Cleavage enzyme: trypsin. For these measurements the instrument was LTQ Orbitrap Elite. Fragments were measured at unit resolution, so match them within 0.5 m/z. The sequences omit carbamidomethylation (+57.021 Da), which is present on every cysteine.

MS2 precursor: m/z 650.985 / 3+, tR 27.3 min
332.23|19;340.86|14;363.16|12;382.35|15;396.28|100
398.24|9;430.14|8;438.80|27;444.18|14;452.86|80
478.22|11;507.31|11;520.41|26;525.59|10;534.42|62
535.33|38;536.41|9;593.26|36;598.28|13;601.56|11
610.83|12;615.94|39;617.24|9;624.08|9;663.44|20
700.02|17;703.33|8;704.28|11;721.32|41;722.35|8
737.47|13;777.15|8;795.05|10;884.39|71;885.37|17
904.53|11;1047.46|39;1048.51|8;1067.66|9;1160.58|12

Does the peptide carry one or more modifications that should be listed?
No, none to report.

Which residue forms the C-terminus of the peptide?
Arginine, i.e. R.

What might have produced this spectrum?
{"RLQHQQLYYQDDSTR": "near certain"}

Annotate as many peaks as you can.
363.16 = y3 | 478.22 = y4 | 593.26 = y5 | 721.32 = y6 | 884.39 = y7 | 1047.46 = y8 | 1160.58 = y9 | 398.24 = b3 | 663.44 = b5 | 332.23 = b5^2 | 396.28 = b6^2 | 904.53 = b7 | 452.86 = b7^2 | 1067.66 = b8 | 534.42 = b8^2 | 615.94 = b9^2 | 737.47 = b11^2 | 795.05 = b12^2 | 703.33 = y6-18 | 704.28 = y6-17 | 700.02 = y11-18^2 | 507.31 = a4 | 722.35 = y6 iso1 | 885.37 = y7 iso1 | 1048.51 = y8 iso1

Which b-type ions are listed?
b3, b5, b6, b7, b8, b9, b11 and b12.

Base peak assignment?
Identity of m/z 396.28: b6^2 - the first 6 residues (RLQHQQ), charge 2+.

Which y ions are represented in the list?
y3, y4, y5, y6, y7, y8 and y9.